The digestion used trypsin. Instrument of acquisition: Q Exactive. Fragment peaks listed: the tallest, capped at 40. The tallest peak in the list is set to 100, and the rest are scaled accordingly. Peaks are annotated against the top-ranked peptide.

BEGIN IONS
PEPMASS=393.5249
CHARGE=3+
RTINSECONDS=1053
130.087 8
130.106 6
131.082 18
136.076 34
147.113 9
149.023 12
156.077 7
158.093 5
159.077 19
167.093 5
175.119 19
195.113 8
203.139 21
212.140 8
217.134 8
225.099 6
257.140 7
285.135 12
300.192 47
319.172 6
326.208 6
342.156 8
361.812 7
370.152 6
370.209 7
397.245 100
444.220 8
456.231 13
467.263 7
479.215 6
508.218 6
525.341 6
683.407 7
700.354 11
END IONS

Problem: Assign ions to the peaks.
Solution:
y1-NH3: 158.093
y1: 175.119
a2: 257.140
b2: 285.135
y3: 319.172
b3: 342.156
y4: 456.231
b4: 479.215
y6: 700.354

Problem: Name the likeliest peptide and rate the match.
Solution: HFGHPFHSGR, high

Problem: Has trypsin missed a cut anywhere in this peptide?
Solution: No, none.

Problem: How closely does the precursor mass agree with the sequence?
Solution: The m/z should be 393.5249 in theory, so the error is -0.1 ppm.

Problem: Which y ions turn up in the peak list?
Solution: y1, y3, y4 and y6.